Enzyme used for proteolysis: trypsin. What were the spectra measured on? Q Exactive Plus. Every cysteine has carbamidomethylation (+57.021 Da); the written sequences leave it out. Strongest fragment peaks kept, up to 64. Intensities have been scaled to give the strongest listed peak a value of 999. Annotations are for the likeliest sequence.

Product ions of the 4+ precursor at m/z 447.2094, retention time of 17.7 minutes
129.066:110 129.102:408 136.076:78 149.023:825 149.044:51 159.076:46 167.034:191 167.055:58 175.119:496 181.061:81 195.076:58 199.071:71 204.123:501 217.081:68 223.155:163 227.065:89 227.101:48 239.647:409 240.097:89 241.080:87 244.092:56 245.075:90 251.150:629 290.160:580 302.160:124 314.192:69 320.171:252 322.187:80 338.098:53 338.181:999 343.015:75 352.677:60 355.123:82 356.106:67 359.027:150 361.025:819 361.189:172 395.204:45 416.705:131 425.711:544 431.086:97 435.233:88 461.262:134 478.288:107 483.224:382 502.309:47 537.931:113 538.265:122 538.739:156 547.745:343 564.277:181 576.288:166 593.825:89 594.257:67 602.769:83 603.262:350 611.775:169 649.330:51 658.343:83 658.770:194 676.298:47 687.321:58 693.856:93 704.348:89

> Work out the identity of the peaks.
y1 +R at 175.119 | y3 +FR at 478.288 | y3(2+) at 239.647 | y5(2+) +QD at 361.189 | y6(2+) +E at 425.711 | y7(2+) +D at 483.224 | y8(2+) +E at 547.745 | y9(2+) +Q at 611.775 | y10(2+) +E at 676.298 | b2 +HL at 251.150 | b3 +S at 338.181 | b4 +P at 435.233 | b5 +E at 564.277 | y2-NH3 at 314.192 | y3-NH3 at 461.262 | y4-NH3 at 576.288 | y5-NH3 at 704.348 | y5-NH3(2+) at 352.677 | y6-H2O(2+) at 416.705 | y8-H2O(2+) at 538.739 | y9-H2O(2+) at 602.769 | y9-NH3(2+) at 603.262 | b3-H2O at 320.171 | a2 at 223.155 | int ED-CO at 217.081 | int ED-H2O at 227.065 | int PE at 227.101 | int QD at 244.092 | int ED at 245.075

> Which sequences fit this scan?
- HLSPEQEDEQDFRR: almost certain, 99%

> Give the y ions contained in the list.
y1, y3, y5, y6, y7, y8, y9 and y10.

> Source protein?
Uncharacterized protein (PHATRDRAFT_26635, B7FV45), residues 224 to 237.

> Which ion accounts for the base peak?
The peak at m/z 338.181 belongs to b3, i.e. the first 3 residues (HLS), charge 1+.